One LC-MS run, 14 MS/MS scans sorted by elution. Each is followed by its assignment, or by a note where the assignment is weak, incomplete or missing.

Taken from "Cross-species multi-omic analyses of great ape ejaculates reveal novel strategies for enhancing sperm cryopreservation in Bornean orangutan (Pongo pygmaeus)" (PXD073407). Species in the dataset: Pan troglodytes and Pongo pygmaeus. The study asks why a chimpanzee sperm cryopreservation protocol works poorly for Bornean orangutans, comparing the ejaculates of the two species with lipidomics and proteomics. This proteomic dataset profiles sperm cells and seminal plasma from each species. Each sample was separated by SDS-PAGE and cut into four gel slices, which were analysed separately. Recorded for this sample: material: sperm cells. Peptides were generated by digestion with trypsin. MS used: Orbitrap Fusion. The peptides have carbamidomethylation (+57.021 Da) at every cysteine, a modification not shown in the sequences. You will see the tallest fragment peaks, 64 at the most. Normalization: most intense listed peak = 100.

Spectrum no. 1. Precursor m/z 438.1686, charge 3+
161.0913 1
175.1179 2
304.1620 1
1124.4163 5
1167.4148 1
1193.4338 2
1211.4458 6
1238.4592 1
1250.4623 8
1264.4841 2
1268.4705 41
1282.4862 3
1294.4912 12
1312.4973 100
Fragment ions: 175.1179 = y(1); 304.1620 = y(2); 1124.4163 = y(9); 1211.4458 = y(10); 1193.4338 = y(10)-H2O; 161.0913 = a(2); 1312.4973 = p
ID: TSYQSSSTEER with a potassium ion in place of a proton (+37.956 Da); the site is not settled
How sure: low
Next best: none found

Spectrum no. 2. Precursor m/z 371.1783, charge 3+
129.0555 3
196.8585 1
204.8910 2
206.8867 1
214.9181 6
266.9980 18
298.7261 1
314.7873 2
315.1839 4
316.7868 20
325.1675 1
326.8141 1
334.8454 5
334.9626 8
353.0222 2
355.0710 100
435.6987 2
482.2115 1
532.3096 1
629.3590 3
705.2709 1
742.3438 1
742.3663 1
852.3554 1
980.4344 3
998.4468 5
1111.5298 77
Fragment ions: 435.6987 = y(8)++; 998.4468 = y(9); 980.4344 = y(9)-H2O; 1111.5298 = p
ID: IQEAGTEVVK with a calcium ion in place of two protons (+37.947 Da) (unlocalised)
How sure: low
Next best: none found

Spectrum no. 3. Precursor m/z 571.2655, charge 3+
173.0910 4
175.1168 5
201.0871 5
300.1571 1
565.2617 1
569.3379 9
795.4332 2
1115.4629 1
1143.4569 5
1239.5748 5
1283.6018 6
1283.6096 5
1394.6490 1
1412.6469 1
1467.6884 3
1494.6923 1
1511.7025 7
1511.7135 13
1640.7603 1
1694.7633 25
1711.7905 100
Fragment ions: 175.1168 = y(1); 569.3379 = y(5); 795.4332 = y(7); 1412.6469 = y(12); 1511.7135 = y(13); 1640.7603 = y(14); 201.0871 = b(2); 300.1571 = b(3); 1143.4569 = b(10); 1394.6490 = y(12)-H2O; 1494.6923 = y(13)-NH3; 173.0910 = a(2); 1115.4629 = a(10); 565.2617 = p-H2O+++; 1711.7905 = p
ID: AEVEPQPQPEPTPVR and a calcium ion in place of two protons (+37.947 Da), position not fixed by the fragments
How sure: low
Next best: none found

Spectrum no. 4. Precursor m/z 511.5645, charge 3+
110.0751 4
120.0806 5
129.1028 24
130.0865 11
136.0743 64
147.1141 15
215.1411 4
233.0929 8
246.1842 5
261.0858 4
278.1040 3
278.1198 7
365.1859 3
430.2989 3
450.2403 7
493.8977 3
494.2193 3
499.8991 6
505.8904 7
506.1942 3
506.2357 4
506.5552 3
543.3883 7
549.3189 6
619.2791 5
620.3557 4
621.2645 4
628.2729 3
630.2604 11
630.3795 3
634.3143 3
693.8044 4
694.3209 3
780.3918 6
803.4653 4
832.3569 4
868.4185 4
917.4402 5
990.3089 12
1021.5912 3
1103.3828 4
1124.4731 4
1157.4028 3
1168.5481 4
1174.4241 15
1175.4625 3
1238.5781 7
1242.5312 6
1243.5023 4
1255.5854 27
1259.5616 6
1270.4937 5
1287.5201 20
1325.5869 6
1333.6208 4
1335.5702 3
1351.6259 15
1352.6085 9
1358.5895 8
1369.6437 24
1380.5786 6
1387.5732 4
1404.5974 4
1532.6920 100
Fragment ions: 147.1141 = y(1); 246.1842 = y(2); 430.2989 = y(4); 543.3883 = y(5); 1168.5481 = y(11); 1255.5854 = y(12); 1369.6437 = y(13); 990.3089 = b(9); 1103.3828 = b(10); 1174.4241 = b(11); 1287.5201 = b(12); 129.1028 = y(1)-H2O; 130.0865 = y(1)-NH3; 1238.5781 = y(12)-NH3; 619.2791 = y(12)-H2O++; 1351.6259 = y(13)-H2O; 1352.6085 = y(13)-NH3; 261.0858 = b(2)-NH3; 1157.4028 = b(11)-NH3; 1270.4937 = b(12)-NH3; 505.8904 = p-NH3+++; 1532.6920 = p; 136.0743 = imm(Y)
ID: YNSATEGNDIALVK plus a calcium ion in place of two protons (+37.947 Da), site not determined
How sure: high
Next best: none found

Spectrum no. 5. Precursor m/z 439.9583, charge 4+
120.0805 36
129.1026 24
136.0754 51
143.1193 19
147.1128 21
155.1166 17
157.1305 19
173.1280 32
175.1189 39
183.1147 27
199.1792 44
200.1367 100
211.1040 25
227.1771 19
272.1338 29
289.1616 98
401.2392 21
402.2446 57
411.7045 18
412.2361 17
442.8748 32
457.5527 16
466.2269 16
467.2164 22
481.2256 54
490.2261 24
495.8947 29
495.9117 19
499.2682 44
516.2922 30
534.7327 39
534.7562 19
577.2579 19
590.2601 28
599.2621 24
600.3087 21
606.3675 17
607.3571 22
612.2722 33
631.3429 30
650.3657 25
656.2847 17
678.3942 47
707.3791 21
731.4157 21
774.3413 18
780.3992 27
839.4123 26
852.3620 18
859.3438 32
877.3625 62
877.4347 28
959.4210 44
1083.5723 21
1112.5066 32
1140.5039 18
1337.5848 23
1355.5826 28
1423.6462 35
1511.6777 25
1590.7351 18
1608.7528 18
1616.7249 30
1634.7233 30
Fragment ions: 175.1189 = y(1); 289.1616 = y(2); 402.2446 = y(3); 516.2922 = y(4); 780.3992 = y(6); 1140.5039 = b(9); 1355.5826 = b(11); 272.1338 = y(2)-NH3; 499.2682 = y(4)-NH3; 600.3087 = y(5)-NH3; 1511.6777 = y(12)-H2O; 211.1040 = b(2)-NH3; 959.4210 = b(8)-H2O; 612.2722 = b(10)-H2O++; 1337.5848 = b(11)-H2O; 200.1367 = a(2); 1112.5066 = a(9); 577.2579 = int. PTYTN; 136.0754 = imm(Y)
ID: NLDIERPTYTNLNR + a potassium ion in place of a proton (+37.956 Da) (site open)
How sure: low
Next best: none found

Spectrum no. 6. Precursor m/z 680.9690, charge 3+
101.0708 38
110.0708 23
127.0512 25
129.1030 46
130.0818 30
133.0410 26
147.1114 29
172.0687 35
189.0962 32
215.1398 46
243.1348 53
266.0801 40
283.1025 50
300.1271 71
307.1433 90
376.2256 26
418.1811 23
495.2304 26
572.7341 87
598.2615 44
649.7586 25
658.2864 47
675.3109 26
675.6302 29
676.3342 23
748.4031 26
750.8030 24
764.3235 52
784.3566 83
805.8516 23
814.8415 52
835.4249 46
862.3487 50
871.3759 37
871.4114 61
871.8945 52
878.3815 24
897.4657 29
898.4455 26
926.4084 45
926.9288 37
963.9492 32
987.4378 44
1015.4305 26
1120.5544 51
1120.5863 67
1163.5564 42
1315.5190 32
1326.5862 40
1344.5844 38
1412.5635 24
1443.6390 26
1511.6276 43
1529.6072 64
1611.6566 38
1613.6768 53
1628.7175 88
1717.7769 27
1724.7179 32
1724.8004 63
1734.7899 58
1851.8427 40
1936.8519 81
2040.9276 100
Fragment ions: 147.1114 = y(1); 307.1433 = y(2); 598.2615 = y(4); 784.3566 = y(6); 897.4657 = y(7); 1163.5564 = y(9); 1529.6072 = y(12); 1628.7175 = y(13); 814.8415 = y(13)++; 871.4114 = y(14)++; 963.9492 = y(16)++; 172.0687 = b(2); 300.1271 = b(3); 764.3235 = b(7); 878.3815 = b(8); 1015.4305 = b(9); 572.7341 = b(10)++; 1344.5844 = b(12); 1443.6390 = b(13); 1734.7899 = b(15); 129.1030 = y(1)-H2O; 418.1811 = y(3)-NH3; 1412.5635 = y(11)-H2O; 1511.6276 = y(12)-H2O; 1611.6566 = y(13)-NH3; 805.8516 = y(13)-H2O++; 1851.8427 = y(15)-H2O; 926.4084 = y(15)-H2O++; 926.9288 = y(15)-NH3++; 283.1025 = b(3)-NH3; 1326.5862 = b(12)-H2O; 1717.7769 = b(15)-NH3; 675.3109 = p-NH3+++; 215.1398 = int. EI-CO; 243.1348 = int. EI; 101.0708 = imm(Q); 110.0708 = imm(H)
ID: NGQLVVDNHEISVYQCK with a calcium ion in place of two protons (+37.947 Da); the site is not settled
How sure: high
Next best: none found

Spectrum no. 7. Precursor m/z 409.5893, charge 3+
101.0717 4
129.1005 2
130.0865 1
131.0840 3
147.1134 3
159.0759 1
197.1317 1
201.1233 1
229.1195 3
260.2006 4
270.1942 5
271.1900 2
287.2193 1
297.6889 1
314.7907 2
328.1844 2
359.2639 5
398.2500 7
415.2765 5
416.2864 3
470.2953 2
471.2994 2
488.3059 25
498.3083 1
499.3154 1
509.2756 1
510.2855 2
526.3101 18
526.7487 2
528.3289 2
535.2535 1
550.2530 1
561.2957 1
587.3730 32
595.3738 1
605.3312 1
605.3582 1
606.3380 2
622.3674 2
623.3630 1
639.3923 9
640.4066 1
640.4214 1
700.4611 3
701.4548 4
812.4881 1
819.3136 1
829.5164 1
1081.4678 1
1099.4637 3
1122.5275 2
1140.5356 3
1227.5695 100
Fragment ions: 147.1134 = y(1); 260.2006 = y(2); 359.2639 = y(3); 488.3059 = y(4); 587.3730 = y(5); 700.4611 = y(6); 270.1942 = b(2); 398.2500 = b(3); 526.3101 = b(4); 639.3923 = b(5); 129.1005 = y(1)-H2O; 130.0865 = y(1)-NH3; 470.2953 = y(4)-H2O; 509.2756 = b(4)-NH3; 622.3674 = b(5)-NH3; 201.1233 = int. VE-CO; 229.1195 = int. VE; 328.1844 = int. VEV; 101.0717 = imm(Q)
ID: RLQQLVEVLK with an M+1 precursor
How sure: very high
Next best: none found
Intensity explained: 44% | Cleavages seen: 8 of 9 | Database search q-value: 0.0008 | Residues the ladder does not order: R1-L2

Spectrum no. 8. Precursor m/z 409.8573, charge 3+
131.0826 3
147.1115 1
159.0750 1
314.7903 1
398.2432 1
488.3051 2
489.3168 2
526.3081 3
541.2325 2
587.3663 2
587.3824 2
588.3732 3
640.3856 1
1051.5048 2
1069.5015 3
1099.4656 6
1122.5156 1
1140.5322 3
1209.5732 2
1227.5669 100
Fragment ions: 147.1115 = y(1); 1069.5015 = y(8); 1140.5322 = y(9); 159.0750 = b(2); 1051.5048 = y(8)-H2O; 1122.5156 = y(9)-H2O; 131.0826 = a(2); 1227.5669 = p
ID: SAETLWNIQK and a calcium ion in place of two protons (+37.947 Da), position not fixed by the fragments
How sure: low
Next best: none found

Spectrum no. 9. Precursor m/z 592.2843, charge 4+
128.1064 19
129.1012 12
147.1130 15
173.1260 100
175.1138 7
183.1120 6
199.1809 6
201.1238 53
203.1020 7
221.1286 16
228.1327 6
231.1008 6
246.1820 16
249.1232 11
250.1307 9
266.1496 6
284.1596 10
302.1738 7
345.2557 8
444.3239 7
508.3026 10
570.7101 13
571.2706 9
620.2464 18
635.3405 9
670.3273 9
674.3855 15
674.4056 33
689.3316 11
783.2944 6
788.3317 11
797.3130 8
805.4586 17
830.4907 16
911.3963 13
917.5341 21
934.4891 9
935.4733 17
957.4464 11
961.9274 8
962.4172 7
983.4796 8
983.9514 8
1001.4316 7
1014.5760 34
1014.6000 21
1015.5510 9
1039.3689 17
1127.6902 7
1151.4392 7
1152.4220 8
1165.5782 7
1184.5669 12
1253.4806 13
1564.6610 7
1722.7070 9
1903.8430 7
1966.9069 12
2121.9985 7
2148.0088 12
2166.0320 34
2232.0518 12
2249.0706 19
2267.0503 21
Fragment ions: 147.1130 = y(1); 246.1820 = y(2); 345.2557 = y(3); 173.1260 = y(3)++; 444.3239 = y(4); 674.4056 = y(6); 830.4907 = y(8); 917.5341 = y(9); 1014.5760 = y(10); 2166.0320 = y(21); 2267.0503 = y(22); 201.1238 = b(2); 302.1738 = b(3); 620.2464 = b(12)++; 961.9274 = b(19)++; 129.1012 = y(1)-H2O; 2148.0088 = y(21)-H2O; 2249.0706 = y(22)-H2O; 183.1120 = b(2)-H2O; 284.1596 = b(3)-H2O; 788.3317 = b(16)-H2O++; 203.1020 = int. TT; 571.2706 = int. PSGVTE
ID: VTTVASHTSDSDIPSGVTEVVVK with a calcium ion in place of two protons (+37.947 Da); the site is not settled
How sure: high
Next best: none found

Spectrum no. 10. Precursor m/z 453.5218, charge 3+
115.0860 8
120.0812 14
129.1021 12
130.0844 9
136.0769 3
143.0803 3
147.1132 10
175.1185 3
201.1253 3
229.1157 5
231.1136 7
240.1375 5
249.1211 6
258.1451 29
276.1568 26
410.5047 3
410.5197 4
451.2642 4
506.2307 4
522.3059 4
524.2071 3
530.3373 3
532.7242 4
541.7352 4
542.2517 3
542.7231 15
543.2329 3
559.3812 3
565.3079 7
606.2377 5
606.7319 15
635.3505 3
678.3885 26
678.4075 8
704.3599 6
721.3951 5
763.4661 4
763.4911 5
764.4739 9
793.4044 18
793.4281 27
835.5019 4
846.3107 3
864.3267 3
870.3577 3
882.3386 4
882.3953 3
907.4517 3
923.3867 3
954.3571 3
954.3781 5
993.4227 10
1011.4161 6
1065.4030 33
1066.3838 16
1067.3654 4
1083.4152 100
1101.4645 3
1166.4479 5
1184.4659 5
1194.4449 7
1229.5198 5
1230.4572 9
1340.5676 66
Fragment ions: 147.1132 = y(1); 276.1568 = y(2); 882.3386 = y(7); 541.7352 = y(9)++; 1229.5198 = y(10); 1083.4152 = b(9); 129.1021 = y(1)-H2O; 130.0844 = y(1)-NH3; 258.1451 = y(2)-H2O; 864.3267 = y(7)-H2O; 532.7242 = y(9)-H2O++; 1065.4030 = b(9)-H2O; 1194.4449 = b(10)-H2O; 249.1211 = a(2); 120.0812 = imm(F)
ID: EFSLPPCVDEK with a potassium ion in place of a proton (+37.956 Da) (unlocalised)
How sure: high
Next best: none found

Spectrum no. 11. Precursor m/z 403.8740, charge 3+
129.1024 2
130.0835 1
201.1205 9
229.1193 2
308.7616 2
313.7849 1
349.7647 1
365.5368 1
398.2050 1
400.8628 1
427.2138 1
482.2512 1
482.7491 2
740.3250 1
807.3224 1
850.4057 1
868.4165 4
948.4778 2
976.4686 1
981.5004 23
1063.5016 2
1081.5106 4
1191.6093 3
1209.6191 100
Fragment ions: -
ID: not identified

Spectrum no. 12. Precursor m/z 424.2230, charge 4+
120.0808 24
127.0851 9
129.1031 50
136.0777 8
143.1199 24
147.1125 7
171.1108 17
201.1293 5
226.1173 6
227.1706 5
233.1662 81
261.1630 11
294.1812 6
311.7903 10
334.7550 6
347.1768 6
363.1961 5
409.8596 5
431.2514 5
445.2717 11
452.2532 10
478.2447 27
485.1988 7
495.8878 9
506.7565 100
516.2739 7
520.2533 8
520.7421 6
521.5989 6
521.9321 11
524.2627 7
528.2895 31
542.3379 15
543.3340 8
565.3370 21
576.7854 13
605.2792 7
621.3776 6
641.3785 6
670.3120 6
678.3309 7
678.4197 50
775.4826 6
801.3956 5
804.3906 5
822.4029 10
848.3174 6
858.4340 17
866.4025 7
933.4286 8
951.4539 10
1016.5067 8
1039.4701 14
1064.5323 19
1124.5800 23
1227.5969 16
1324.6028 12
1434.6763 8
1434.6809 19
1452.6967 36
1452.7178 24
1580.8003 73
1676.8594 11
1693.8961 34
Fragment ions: 147.1125 = y(1); 445.2717 = y(4); 542.3379 = y(5); 822.4029 = y(7); 951.4539 = y(8); 1064.5323 = y(9); 1227.5969 = y(10); 678.3309 = y(11)++; 1452.6967 = y(12); 1580.8003 = y(13); 1039.4701 = b(8); 576.7854 = b(9)++; 1434.6809 = b(12); 129.1031 = y(1)-H2O; 804.3906 = y(7)-H2O; 933.4286 = y(8)-H2O; 524.2627 = y(9)-NH3++; 136.0777 = imm(Y)
ID: LKPQYLEELPGQLK + a calcium ion in place of two protons (+37.947 Da) (site open)
How sure: high
Next best: none found

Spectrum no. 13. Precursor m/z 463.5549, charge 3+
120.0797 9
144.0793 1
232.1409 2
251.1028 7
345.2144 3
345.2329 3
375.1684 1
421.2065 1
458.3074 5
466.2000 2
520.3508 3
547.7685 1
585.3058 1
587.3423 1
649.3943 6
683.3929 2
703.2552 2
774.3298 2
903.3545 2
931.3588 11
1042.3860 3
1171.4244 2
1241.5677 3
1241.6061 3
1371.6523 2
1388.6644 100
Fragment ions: -
ID: no confident match

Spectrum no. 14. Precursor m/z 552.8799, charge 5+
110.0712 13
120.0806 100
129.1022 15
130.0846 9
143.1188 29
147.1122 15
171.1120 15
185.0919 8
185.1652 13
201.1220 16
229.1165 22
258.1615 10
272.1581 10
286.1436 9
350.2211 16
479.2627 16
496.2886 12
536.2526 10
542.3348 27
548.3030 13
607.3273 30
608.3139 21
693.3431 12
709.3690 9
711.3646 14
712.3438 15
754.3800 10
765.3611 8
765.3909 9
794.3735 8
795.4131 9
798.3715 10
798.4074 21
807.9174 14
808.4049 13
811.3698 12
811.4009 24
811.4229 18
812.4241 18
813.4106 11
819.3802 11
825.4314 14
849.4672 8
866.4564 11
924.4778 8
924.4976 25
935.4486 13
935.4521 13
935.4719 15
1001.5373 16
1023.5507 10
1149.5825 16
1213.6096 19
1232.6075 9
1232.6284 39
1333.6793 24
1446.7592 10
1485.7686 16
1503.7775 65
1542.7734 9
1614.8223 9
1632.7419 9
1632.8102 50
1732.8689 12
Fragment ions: -
ID: unknown